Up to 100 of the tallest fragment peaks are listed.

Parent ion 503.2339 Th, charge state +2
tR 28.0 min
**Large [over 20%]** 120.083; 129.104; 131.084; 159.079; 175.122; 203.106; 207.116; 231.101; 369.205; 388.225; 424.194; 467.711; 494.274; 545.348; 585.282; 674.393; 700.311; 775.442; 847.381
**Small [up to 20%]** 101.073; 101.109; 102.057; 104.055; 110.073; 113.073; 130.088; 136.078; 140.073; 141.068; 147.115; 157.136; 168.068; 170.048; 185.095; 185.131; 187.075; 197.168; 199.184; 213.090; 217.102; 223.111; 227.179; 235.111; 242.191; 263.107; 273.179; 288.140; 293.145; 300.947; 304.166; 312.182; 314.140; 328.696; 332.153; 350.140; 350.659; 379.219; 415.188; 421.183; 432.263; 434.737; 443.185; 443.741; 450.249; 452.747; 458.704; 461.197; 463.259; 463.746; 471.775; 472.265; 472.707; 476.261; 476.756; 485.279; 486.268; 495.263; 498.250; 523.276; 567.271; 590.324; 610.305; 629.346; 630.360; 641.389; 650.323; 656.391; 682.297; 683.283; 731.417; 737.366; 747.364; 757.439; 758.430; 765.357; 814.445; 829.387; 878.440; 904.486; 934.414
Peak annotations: 175.12 [y1] | 312.18 [y2] | 369.21 [y3] | 498.25 [y4] | 585.28 [y5] | 293.15 [y5²⁺] | 700.31 [y6] | 350.66 [y6²⁺] | 847.38 [y7] | 424.19 [y7²⁺] | 934.41 [y8] | 467.71 [y8²⁺] | 159.08 [b2] | 421.18 [b4] | 567.27 [y5-H2O] | 682.30 [y6-H2O] | 683.28 [y6-NH3] | 415.19 [y7-H2O²⁺] | 458.70 [y8-H2O²⁺] | 141.07 [b2-H2O] | 288.14 [b3-H2O] | 131.08 [a2] | 187.08 [internal EG] | 207.12 [internal SF-CO] | 217.10 [internal SF-H2O] | 235.11 [internal SF] | 263.11 [internal FD] | 350.14 [internal SFD] | 102.06 [imm. E] | 110.07 [imm. H] | 120.08 [imm. F]
Suggested sequence: ASFDSEGHR - 90%
Mods: none | Monoisotopic mass: 1004.4312 Da | Bonds covered: 8 of 8 | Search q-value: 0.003 | Termini: one end was not made by the enzyme | Residues the ladder does not order: none

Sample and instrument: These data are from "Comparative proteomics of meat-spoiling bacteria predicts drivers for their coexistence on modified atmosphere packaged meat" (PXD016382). Recorded for this sample: material: bacterial cells; medium: meat simulation medium; time: exponential growth phase. Proteins were subjected to digestion with trypsin. Instrument = Q Exactive HF-X; fragmentation = HCD.